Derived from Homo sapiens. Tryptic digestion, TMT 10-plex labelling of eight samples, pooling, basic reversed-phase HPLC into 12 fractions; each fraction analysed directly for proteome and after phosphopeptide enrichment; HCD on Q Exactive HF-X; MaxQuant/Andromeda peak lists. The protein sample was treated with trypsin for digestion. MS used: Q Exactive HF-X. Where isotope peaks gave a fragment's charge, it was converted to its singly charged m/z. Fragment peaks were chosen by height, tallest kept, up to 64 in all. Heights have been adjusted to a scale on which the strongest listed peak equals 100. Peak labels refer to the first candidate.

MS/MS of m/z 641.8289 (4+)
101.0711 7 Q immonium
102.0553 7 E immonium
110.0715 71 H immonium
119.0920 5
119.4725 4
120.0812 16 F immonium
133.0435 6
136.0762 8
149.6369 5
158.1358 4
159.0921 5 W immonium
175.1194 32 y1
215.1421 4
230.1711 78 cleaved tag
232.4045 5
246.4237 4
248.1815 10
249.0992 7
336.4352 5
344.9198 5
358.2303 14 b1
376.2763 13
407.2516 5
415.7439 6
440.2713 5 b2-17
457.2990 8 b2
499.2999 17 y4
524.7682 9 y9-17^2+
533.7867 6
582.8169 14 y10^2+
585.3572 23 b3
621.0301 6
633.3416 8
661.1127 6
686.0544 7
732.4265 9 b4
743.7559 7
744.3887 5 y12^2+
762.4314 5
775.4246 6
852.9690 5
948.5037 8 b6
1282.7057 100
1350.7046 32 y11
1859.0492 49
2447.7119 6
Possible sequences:
- [TMT6plex]-QVQFSEEHWVHESGRPVQR - almost certain, 99%
PTMs: a TMT 6/10/11-plex tag on the N-terminus
Elemental formula: C110[13C]4H171N34[15N]O33
Precursor mass error: -0.7 ppm
Bonds covered: 10 of 18
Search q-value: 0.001
Organism: Homo sapiens
Neutral mass: 2563.286 Da